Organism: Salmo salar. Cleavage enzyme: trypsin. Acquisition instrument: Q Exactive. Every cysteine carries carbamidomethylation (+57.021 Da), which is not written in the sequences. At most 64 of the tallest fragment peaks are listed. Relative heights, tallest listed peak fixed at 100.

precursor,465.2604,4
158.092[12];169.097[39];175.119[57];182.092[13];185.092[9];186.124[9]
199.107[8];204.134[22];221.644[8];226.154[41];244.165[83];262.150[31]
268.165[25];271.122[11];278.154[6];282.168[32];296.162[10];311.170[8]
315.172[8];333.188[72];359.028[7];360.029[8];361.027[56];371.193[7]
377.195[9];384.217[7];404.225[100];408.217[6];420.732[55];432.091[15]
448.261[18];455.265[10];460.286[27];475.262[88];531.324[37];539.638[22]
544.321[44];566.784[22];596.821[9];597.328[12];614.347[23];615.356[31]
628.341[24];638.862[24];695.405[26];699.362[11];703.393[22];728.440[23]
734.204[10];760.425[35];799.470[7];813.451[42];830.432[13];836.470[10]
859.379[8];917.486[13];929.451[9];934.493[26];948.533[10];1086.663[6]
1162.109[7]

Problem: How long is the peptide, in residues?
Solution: Residues: 19.

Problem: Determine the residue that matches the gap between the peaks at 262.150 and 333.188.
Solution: The gap equals 71.038 and corresponds to alanine (A), which has a residue mass of 71.037.

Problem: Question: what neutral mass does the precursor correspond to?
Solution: Result 1857.012 Da; calc: (m/z − 1.00728) × 4.

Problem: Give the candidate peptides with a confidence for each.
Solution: TGPKPFTTSKPAVAAAASR 0.99

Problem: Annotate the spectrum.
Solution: [(158.092, "y1-17"), (175.119, "y1"), (262.150, "y2"), (268.165, "int PAV"), (315.172, "y3-18"), (333.188, "y3"), (384.217, "b4"), (404.225, "y4"), (475.262, "y5"), (628.341, "b6"), (813.451, "y9"), (830.432, "b8"), (917.486, "b9")]